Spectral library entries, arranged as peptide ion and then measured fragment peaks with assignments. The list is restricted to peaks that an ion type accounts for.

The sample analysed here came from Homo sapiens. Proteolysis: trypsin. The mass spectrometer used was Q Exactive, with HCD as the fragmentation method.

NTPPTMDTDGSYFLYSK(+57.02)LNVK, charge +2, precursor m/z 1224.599
136.076 17 imm(Y)
147.113 20 y1
188.104 42 a2
198.088 39 b2-H2O
216.099 39 b2
278.151 18 int TPP-H2O
295.141 41 b3-H2O
296.162 60 int TPP
313.151 15 b3
360.225 77 y3
427.203 31 int PPTM
473.310 61 y4
542.230 100 int PPTMD
625.272 17 b6-NH3
642.295 16 b6
643.282 23 int PPTMDT
658.427 33 y5
745.460 73 y6
908.524 53 y7
1021.617 28 y8
1035.985 15 b18-H2O++
1108.548 89 y19-NH3++
1168.679 26 y9
1331.736 15 y10
1332.744 19 y10 isotope
1475.799 35 y12
1476.797 52 y12 isotope
1691.866 18 y14
1692.872 33 y14 isotope
1806.914 15 y15
Confidence in the match: 90%

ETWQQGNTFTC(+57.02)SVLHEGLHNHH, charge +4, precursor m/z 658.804
110.072 45 imm(H)
120.082 78 imm(F)
156.078 53 y1
158.094 8 int QG-CO
159.092 100 imm(W)
186.088 9 int QG
203.102 9 a2
213.088 10 b2-H2O
216.099 10 int NT
252.111 7 int HN
275.126 11 y2-H2O
314.145 8 int QQG
315.146 24 int WQ
399.166 15 b3-H2O
407.181 8 y3
416.192 11 int TWQ
490.730 13 y8++
544.239 9 y4
547.270 11 y9++
596.806 9 y10++
640.323 19 y11++
714.347 15 y6
720.338 29 y12++
770.861 48 y13++
826.370 7 b21+++
843.388 14 y7
844.398 21 y14++
980.447 19 y8
Confidence in the match: 99%